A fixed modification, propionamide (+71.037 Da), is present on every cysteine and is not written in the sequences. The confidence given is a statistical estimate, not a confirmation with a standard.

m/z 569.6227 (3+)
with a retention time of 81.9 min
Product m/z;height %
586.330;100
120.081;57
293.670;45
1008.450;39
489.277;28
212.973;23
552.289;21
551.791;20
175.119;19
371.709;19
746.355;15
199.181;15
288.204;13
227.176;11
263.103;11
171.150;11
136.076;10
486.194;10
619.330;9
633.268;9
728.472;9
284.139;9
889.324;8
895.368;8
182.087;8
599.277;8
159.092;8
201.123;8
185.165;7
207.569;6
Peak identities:
175.119  y1 +R
489.277  y4 +SLN
586.330  y5 +P
293.670  y5^2+
599.277  b5
746.355  b6 +F
1008.450  b8 +FD
201.123  internal-SL
263.103  internal-DF
284.139  internal-PW
633.268  internal-PWSDF
120.081  immonium F
159.092  immonium W
Best match: IPWSDFFDLPSLNR (confidence 0.90)
Modified residues: none
Molecular formula: C81H115N19O22
Mass error: -0.1 ppm
Backbone bonds with an ion: 6 of 13
Order not shown by the fragments: I1-D5, F7-D8, S11-N13

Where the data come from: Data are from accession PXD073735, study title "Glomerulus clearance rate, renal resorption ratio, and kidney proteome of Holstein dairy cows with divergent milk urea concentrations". The sample derives from Bos taurus. The sample: strain: German Holstein; material: kidney cortex and medulla; medium: total mixed ration, 15% crude protein. The digesting enzyme was trypsin. MS instrument: Q Exactive HF.